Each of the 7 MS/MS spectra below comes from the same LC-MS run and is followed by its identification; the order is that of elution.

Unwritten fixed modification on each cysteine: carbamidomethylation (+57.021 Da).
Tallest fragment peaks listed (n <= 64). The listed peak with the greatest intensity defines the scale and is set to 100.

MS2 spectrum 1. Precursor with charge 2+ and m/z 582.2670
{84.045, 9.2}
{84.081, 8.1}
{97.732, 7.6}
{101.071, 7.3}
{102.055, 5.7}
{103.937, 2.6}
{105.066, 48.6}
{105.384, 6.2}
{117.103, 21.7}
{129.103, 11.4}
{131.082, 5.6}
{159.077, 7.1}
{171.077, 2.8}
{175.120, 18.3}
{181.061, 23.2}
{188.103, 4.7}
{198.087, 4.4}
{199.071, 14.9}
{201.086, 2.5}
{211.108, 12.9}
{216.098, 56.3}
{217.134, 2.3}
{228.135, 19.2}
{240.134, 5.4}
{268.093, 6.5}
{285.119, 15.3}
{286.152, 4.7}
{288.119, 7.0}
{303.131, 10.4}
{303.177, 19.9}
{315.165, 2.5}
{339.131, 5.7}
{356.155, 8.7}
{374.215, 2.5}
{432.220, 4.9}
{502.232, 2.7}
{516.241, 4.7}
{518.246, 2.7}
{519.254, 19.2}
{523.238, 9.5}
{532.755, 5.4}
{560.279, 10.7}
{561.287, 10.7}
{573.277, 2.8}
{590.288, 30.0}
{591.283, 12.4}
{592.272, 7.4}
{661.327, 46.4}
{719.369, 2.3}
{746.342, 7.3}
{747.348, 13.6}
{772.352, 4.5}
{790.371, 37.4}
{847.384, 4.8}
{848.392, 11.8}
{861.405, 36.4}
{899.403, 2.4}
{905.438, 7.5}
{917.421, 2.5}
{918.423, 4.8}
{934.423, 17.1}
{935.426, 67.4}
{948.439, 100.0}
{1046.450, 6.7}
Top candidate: SQSAEAASEQR - high, 99%
Matched intensity: 54%
Bonds covered: 9 of 10
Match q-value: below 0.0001
Peak assignments: 175.120: y1, 303.177: y2, 432.220: y3, 519.254: y4, 590.288: y5, 661.327: y6, 790.371: y7, 861.405: y8, 948.439: y9, 216.098: b2, 303.131: b3, 286.152: y2-NH3, 502.232: y4-NH3, 772.352: y7-H2O, 198.087: b2-H2O, 199.071: b2-NH3, 285.119: b3-H2O, 356.155: b4-H2O, 188.103: a2, 131.082: SA-CO internal, 159.077: SA internal, 201.086: AE internal, 288.119: SAE internal, 84.045: imm(E-H2O), 101.071: imm(Q), 102.055: imm(E)

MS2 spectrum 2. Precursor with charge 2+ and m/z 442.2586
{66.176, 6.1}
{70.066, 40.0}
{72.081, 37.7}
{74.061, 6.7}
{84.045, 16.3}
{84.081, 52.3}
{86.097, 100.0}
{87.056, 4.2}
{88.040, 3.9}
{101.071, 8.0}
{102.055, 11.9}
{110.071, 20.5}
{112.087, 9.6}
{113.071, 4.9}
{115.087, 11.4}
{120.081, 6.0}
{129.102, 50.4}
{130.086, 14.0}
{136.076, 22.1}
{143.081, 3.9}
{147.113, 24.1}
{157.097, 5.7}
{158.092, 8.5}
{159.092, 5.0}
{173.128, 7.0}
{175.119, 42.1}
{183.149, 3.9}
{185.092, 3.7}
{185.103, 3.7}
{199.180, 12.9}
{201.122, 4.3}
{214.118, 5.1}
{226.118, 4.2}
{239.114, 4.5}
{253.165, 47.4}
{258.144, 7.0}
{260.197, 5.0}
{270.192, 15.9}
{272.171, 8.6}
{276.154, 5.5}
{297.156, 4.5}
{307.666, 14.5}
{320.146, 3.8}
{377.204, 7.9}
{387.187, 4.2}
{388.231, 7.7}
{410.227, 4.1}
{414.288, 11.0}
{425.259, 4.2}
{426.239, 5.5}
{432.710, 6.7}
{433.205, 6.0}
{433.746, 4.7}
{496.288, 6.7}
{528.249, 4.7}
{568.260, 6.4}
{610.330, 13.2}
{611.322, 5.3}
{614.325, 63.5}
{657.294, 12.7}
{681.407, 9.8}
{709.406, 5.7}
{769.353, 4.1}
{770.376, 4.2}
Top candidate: LRPENVR - fairly high, 95%
Matched intensity: 53%
Bonds covered: 4 of 6
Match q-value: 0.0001
Peak assignments: 175.119: y1, 388.231: y3, 614.325: y5, 307.666: y5++, 270.192: b2, 496.288: b4, 610.330: b5, 158.092: y1-NH3, 377.204: y6-NH3++, 253.165: b2-NH3, 297.156: b5-NH3++, 433.746: precursor-NH3++, 214.118: NV internal, 70.066: imm(P), 72.081: imm(V), 84.045: imm(E-H2O), 86.097: imm(L/I), 87.056: imm(N), 102.055: imm(E), 112.087: imm(R-NH3)

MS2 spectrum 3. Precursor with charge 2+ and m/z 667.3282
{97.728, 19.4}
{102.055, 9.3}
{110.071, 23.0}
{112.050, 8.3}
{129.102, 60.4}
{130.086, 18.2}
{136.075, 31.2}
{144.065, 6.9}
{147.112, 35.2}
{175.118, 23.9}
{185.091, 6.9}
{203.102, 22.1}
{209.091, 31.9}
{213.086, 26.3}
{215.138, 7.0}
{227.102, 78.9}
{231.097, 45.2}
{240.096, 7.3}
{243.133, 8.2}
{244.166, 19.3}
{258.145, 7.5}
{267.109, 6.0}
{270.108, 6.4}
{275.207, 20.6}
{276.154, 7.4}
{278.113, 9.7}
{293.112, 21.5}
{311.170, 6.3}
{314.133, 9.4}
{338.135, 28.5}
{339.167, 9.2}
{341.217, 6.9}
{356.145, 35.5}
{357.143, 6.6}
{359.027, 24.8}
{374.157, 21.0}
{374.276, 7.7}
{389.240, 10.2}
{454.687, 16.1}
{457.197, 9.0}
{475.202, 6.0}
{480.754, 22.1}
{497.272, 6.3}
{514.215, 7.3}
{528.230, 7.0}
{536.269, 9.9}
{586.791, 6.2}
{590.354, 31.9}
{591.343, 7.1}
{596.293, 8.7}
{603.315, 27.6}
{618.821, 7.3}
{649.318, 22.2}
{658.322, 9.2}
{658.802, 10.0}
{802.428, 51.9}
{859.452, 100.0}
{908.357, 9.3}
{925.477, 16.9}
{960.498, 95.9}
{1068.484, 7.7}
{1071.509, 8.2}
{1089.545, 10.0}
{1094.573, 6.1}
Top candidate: [+42.0106]-TTETGPDSEVKK - high, 99%
Matched intensity: 62%
Bonds covered: 9 of 11
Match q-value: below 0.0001
Peak assignments: 147.112: y1, 275.207: y2, 374.276: y3, 590.354: y5, 802.428: y7, 859.452: y8, 960.498: y9, 480.754: y9++, 1089.545: y10, 144.065: b1, 374.157: b3, 475.202: b4, 129.102: y1-H2O, 130.086: y1-NH3, 536.269: y10-H2O++, 586.791: y11-H2O++, 227.102: b2-H2O, 356.145: b3-H2O, 457.197: b4-H2O, 514.215: b5-H2O, 658.322: precursor-H2O++, 185.091: PD-CO internal, 203.102: TE-CO internal, 213.086: PD internal, 231.097: TE internal, 270.108: GPD internal, 357.143: GPDS internal, 528.230: PDSEV internal, 102.055: imm(E)

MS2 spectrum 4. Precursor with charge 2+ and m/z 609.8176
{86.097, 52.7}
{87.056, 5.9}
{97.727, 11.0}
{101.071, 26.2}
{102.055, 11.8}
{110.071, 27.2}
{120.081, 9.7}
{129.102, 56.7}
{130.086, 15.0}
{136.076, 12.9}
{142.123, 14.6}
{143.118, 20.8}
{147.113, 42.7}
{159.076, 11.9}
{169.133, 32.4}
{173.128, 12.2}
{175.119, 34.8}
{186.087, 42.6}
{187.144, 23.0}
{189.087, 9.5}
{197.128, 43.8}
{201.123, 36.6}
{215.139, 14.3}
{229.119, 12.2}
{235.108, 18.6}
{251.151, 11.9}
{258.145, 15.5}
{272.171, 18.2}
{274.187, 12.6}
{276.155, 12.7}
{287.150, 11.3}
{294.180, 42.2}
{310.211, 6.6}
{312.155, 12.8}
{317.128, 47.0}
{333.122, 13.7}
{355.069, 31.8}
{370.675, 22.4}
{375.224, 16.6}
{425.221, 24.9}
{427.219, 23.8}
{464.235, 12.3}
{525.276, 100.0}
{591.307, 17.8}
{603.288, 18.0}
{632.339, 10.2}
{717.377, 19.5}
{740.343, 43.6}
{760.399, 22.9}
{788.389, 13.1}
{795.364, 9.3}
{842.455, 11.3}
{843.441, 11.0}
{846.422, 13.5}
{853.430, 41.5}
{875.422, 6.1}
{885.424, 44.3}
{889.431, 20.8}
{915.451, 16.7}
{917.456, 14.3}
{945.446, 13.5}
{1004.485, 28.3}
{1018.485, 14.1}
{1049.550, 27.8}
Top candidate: LTSAEGPVTTDK - fairly high, 90%
Matched intensity: 24%
Bonds covered: 6 of 11
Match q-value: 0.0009
Peak assignments: 147.113: y1, 464.235: y4, 717.377: y7, 846.422: y8, 917.456: y9, 1004.485: y10, 215.139: b2, 129.102: y1-H2O, 130.086: y1-NH3, 197.128: b2-H2O, 187.144: a2, 86.097: imm(L/I), 102.055: imm(E)
Likely also present: AVPVIHQEGNR, 2+, precursor 610.33. Ions: 175.119: y1, 603.288: y5, 740.343: y6, 853.430: y7, 1049.550: y9

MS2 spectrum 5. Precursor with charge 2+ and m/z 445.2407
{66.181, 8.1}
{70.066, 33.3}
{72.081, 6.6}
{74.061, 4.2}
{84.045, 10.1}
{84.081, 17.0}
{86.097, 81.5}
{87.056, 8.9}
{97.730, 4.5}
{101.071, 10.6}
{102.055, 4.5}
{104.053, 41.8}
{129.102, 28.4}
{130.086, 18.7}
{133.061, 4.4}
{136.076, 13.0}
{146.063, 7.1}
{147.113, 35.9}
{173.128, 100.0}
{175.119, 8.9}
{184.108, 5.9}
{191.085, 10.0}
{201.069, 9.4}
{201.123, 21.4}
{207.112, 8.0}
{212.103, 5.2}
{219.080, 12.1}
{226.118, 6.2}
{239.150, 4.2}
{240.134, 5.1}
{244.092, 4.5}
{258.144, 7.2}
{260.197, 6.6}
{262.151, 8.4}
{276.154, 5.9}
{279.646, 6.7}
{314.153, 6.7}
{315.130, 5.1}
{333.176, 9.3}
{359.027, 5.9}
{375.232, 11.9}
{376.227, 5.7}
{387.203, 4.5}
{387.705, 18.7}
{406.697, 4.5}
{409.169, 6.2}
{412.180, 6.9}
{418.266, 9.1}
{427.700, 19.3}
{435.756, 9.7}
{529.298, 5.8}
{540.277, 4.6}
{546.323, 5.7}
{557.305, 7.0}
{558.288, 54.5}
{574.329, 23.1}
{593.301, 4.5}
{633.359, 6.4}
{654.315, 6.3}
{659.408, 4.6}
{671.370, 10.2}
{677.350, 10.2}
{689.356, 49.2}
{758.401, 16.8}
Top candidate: SLDQAISR - high, 98%
Matched intensity: 37%
Bonds covered: 5 of 7
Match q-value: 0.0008
Peak assignments: 175.119: y1, 262.151: y2, 375.232: y3, 574.329: y5, 689.356: y6, 201.123: b2, 557.305: y5-NH3, 173.128: a2, 315.130: DQA internal, 84.045: imm(Q-NH3), 86.097: imm(L/I), 101.071: imm(Q)

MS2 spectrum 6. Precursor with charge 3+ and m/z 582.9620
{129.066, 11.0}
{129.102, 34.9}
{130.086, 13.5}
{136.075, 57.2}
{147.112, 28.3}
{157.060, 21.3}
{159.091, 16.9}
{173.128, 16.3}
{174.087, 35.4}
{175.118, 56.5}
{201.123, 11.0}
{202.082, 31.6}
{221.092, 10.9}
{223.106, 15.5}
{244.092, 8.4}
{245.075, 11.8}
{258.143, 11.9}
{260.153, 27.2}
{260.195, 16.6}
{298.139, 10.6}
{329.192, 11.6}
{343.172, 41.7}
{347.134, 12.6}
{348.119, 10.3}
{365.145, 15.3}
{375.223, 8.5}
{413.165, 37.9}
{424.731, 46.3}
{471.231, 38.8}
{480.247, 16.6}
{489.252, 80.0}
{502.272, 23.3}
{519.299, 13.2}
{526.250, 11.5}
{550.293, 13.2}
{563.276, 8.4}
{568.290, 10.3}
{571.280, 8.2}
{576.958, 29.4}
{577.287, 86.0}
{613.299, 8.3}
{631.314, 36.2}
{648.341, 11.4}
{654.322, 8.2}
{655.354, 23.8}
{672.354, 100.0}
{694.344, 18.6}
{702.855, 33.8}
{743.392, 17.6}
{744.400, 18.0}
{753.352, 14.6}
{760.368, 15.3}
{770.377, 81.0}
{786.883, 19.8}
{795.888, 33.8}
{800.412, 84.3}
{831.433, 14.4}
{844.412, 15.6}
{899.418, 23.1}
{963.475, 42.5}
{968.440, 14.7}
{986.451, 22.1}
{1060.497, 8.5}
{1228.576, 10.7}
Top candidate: RADQLADESLESTRR - high, 99%
Matched intensity: 55%
Bonds covered: 11 of 14
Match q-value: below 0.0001
Peak assignments: 175.118: y1, 519.299: y4, 260.153: y4++, 648.341: y5, 424.731: y7++, 489.252: y8++, 702.855: y12++, 760.368: y13++, 795.888: y14++, 343.172: b3, 471.231: b4, 655.354: b6, 770.377: b7, 899.418: b8, 986.451: b9, 1228.576: b11, 786.883: b14++, 502.272: y4-NH3, 631.314: y5-NH3, 744.400: y6-NH3, 831.433: y7-NH3, 480.247: y8-H2O++, 694.344: y12-NH3++, 753.352: b7-NH3, 968.440: b9-H2O, 576.958: precursor-H2O+++, 577.287: precursor-NH3+++, 173.128: SL-CO internal, 201.123: SL internal, 244.092: DQ internal, 245.075: DE internal

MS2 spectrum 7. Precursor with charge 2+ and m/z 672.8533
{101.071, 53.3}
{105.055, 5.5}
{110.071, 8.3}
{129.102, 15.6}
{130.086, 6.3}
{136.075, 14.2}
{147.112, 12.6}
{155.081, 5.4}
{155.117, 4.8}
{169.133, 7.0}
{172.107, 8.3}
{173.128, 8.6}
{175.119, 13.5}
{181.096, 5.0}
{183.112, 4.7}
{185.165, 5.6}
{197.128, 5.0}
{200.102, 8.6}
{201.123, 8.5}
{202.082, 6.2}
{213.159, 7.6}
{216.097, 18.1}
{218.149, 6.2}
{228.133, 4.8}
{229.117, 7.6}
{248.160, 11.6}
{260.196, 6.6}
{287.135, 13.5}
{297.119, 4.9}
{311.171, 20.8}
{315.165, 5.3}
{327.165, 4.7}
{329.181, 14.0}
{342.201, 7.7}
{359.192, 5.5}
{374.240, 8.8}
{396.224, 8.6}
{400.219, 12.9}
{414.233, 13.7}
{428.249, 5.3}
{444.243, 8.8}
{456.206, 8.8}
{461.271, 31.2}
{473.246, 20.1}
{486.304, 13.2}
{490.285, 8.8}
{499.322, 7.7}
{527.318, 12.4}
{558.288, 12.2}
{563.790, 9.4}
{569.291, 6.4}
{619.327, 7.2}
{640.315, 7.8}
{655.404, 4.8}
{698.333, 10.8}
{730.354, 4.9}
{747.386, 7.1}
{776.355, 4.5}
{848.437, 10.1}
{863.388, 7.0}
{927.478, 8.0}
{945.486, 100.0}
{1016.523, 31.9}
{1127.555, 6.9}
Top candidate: LSQAPTQELETK - high, 99%
Matched intensity: 63%
Bonds covered: 9 of 11
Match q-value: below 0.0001
Peak assignments: 147.112: y1, 248.160: y2, 490.285: y4, 619.327: y5, 747.386: y6, 848.437: y7, 945.486: y8, 473.246: y8++, 1016.523: y9, 201.123: b2, 329.181: b3, 400.219: b4, 129.102: y1-H2O, 130.086: y1-NH3, 359.192: y3-H2O, 730.354: y6-NH3, 927.478: y8-H2O, 1127.555: y10-NH3, 563.790: y10-H2O++, 183.112: b2-H2O, 311.171: b3-H2O, 173.128: a2, 172.107: QA-CO internal, 200.102: QA internal, 216.097: SQ internal, 287.135: SQA internal, 327.165: PTQ internal, 456.206: PTQE internal, 569.291: PTQEL internal, 698.333: PTQELE internal, 101.071: imm(Q)

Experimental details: The sample material stems from Mus musculus. Experimental condition: material: whole brain; genotype: wild type (Grb2 fl/fl control). Digest: trypsin. Instrument: Q Exactive Plus, HCD.